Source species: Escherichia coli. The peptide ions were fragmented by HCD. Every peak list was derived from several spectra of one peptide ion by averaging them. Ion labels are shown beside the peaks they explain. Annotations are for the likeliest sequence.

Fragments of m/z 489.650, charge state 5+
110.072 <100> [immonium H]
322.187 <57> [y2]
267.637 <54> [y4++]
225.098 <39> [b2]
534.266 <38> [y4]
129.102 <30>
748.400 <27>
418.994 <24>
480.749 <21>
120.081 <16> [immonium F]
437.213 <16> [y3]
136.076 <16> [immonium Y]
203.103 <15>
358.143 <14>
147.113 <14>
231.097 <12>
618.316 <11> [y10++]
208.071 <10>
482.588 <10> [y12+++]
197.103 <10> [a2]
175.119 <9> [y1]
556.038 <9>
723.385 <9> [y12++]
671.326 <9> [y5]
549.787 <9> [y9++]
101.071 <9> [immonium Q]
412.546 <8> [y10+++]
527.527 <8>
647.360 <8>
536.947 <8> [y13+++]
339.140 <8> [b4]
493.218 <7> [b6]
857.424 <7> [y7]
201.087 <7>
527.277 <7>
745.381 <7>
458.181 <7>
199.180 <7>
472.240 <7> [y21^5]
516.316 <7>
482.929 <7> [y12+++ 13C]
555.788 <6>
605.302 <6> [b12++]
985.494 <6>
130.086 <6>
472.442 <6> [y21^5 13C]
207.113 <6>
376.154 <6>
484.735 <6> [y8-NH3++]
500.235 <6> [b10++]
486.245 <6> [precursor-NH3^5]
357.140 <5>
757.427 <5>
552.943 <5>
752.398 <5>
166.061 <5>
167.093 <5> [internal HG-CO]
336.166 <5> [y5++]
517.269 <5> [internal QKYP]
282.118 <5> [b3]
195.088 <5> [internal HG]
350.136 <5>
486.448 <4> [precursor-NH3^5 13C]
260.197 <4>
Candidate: SHGGPGSQKYPLHLQSVHPDFR 99%
Modified residues: none; Molecular formula: C109H162N34O31; Monoisotopic mass: 2443.2145 Da; Bonds covered: 15 of 21; Protein match: Trimethylamine-N-oxide reductase 1 (torA, P33225); Residues: 679-700